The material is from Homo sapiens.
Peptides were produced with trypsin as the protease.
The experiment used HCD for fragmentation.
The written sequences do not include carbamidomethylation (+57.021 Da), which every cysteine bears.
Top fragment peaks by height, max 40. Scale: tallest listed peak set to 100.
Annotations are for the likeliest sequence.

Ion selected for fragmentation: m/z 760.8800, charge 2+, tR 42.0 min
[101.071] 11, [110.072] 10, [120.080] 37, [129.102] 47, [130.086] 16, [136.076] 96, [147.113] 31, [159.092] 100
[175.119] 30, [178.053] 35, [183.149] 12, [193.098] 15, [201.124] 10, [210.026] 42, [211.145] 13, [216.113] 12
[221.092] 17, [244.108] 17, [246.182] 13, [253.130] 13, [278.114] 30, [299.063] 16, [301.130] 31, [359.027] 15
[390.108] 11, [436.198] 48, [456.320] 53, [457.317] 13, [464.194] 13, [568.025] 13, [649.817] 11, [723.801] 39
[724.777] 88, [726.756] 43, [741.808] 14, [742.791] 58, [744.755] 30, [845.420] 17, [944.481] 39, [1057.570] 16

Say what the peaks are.
| m/z | ion |
|---|---|
| 147.113 | y1 |
| 246.182 | y2 |
| 456.320 | y4 |
| 845.420 | y7 |
| 944.481 | y8 |
| 1057.570 | y9 |
| 221.092 | b2 |
| 278.114 | b3 |
| 464.194 | b4 |
| 129.102 | y1-H2O |
| 130.086 | y1-NH3 |
| 193.098 | a2 |
| 436.198 | a4 |
| 301.130 | internal GGW |
| 390.108 | internal DNC |
| 136.076 | Imm-Y |
| 159.092 | Imm-W |

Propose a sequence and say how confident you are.
YGGWIVDNCPIVK
Conf.: confident